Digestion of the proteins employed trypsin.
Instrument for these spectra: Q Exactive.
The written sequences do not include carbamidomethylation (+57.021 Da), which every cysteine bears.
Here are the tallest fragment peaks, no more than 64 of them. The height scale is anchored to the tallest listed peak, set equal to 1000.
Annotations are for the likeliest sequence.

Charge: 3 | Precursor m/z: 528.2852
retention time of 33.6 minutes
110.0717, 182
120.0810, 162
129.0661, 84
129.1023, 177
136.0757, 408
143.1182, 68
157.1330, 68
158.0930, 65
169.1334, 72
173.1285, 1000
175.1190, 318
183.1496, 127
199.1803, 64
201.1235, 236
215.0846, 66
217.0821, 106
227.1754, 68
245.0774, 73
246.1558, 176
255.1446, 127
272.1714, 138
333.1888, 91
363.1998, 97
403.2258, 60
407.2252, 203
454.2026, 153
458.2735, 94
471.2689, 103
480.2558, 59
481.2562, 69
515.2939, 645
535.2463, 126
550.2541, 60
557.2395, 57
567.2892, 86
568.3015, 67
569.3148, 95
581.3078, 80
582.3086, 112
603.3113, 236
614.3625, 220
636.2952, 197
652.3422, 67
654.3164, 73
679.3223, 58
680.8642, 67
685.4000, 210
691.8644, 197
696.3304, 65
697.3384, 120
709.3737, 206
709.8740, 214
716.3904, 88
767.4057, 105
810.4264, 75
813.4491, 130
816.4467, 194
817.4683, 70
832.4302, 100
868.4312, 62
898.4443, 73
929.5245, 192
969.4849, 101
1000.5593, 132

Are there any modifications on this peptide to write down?
No, there is none to report.

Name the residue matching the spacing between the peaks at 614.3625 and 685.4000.
The match is alanine (A): gap 71.0375, residue mass 71.0371.

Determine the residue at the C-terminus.
R, that is, arginine.

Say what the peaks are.
ion	m/z
imm. H	110.0717
y1-NH3	158.0930
a2	173.1285
y1	175.1190
b2	201.1235
y2-NH3	255.1446
y2	272.1714
y4	458.2735
y5	515.2939
y11^2+	569.3148
y6	614.3625
b7	654.3164
y7	685.4000
y14^2+	691.8644
b8	767.4057
y8	816.4467
b9	898.4443
y9	929.5245
b10	969.4849
y10	1000.5593

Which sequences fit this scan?
TVTGSHALMAVGSVPR
Confidence: almost certain
Lower-ranked matches: none
Likely interfering peptide: EDLDTFSAR (2+, m/z 527.25): b2 245.0774, y2 246.1558, y3 333.1888, y4 480.2558, y5 581.3078, y6 696.3304